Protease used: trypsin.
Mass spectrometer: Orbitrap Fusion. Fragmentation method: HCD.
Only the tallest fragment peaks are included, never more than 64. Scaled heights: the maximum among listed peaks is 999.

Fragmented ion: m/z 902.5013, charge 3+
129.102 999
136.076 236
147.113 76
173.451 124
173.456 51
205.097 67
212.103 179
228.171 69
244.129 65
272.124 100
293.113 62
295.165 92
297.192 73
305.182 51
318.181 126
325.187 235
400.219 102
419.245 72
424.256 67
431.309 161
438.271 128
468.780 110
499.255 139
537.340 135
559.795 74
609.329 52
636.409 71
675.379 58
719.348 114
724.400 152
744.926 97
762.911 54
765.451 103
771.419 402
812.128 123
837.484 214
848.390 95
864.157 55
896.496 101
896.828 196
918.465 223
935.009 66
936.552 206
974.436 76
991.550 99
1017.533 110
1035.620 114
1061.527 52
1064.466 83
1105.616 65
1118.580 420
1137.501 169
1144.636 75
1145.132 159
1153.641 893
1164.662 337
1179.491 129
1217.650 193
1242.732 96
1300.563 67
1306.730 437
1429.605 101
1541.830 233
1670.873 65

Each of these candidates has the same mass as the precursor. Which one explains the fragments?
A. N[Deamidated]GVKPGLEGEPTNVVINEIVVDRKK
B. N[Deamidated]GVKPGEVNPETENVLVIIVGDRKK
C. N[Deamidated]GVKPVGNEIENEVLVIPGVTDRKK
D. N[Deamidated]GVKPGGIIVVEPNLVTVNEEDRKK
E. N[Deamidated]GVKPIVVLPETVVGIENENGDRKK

Candidate D. Ion types: b and y; matched: 5 for A, 5 for B, 5 for C, 25 for D and 5 for E.

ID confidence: fairly high
Fragment assignments: 129.102 y1-H2O | 147.113 y1 | 212.103 int(PN) | 228.171 int(VK) | 244.129 a3 | 272.124 b3 | 325.187 int(PNL) | 400.219 b4 | 419.245 b9^2 | 424.256 int(PNLV) | 431.309 y3 | 438.271 int(PGGII) | 468.780 b10^2 | 537.340 int(PGGIIV) | 559.795 y9^2 | 609.329 y10^2 | 675.379 y5 | 724.400 b8 | 744.926 b15^2 | 762.911 y13-NH3^2 | 771.419 y13^2 | 812.128 y22^3 | 837.484 b9 | 864.157 y24^3 | 896.496 p-H2O^3 | 896.828 p-NH3^3 | 918.465 y7 | 935.009 y16^2 | 936.552 b10 | 991.550 y17^2 | 1017.533 y8 | 1035.620 b11 | 1118.580 y9 | 1144.636 y21-H2O^2 | 1145.132 y21-NH3^2 | 1153.641 y21^2 | 1164.662 b12 | 1217.650 y10 | 1541.830 y13 | 1670.873 y14